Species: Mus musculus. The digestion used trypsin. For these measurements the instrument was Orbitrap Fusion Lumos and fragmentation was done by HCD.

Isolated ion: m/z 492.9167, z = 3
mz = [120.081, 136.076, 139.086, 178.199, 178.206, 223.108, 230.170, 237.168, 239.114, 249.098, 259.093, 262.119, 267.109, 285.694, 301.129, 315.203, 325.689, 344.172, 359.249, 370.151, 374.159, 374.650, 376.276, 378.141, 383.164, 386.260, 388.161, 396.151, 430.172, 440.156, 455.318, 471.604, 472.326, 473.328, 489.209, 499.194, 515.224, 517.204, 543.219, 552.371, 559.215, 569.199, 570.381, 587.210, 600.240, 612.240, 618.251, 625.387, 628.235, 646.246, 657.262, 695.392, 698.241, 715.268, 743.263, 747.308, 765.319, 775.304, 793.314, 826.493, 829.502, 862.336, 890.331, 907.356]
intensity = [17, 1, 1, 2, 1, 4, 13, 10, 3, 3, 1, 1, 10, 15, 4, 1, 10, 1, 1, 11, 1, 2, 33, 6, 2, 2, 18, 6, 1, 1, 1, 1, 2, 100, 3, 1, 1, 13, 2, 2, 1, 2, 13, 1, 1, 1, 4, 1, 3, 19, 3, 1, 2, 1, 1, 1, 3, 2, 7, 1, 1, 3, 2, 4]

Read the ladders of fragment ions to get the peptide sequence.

The precursor sits at m/z 492.9167 with charge 3+, so the neutral mass is 1475.728 Da.

y series (read from the C-terminus; start 19.018, water plus a proton):
y1 376.276: +357.258 = K(+229.16)
y2 473.328: +97.052 = P
y3 570.381: +97.053 = P
Subtracting the last y ion from MH+: 906.35 = a gap that this step does not resolve

The b series is read from the N-terminus and starts from a proton (1.007):
b(n) 388.161: +387.154 = a gap that this step does not resolve
b(n) 517.204: +129.043 = E
b(n) 646.246: +129.042 = E
b(n) 793.314: +147.068 = F
b(n) 907.356: +114.042 = N
From the last b ion to the whole peptide (MH+, less water): 551.37 = a gap that this step does not resolve

That gives [387.154]EEFNPPK[TMT6plex]; these steps do not settle the rest.

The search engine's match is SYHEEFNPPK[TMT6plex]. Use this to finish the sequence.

SYH weighs 387.154, for the gap of 387.154.
The peptide's calculated mass is 1475.725 Da.

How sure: 0.99
Annotation: 473.328 y2; 376.276 y1; 646.246 b5; 388.161 b3; 120.081 imm F; 285.694 y3^2; 517.204 b4; 570.381 y3; 230.170 tag ion; 370.151 b3-H2O; 237.168 y2^2; 267.109 int(HE); 793.314 b6; 396.151 int(HEE); 378.141 int(HEE-H2O); 223.108 a2; 618.251 a5; 907.356 b7; 301.129 int(YH); 765.319 a6; 249.098 int(HE-H2O); 628.235 b5-H2O; 489.209 a4; 239.114 int(HE-CO); 775.304 b6-H2O; 543.219 int(HEEF); 552.371 y3-H2O; 890.331 b7-NH3; 499.194 b4-H2O; 430.172 int(YHE); 559.215 int(YHEE); 262.119 int(FN); 359.249 y1-NH3; 136.076 imm Y; 259.093 int(EE); 455.318 y2-H2O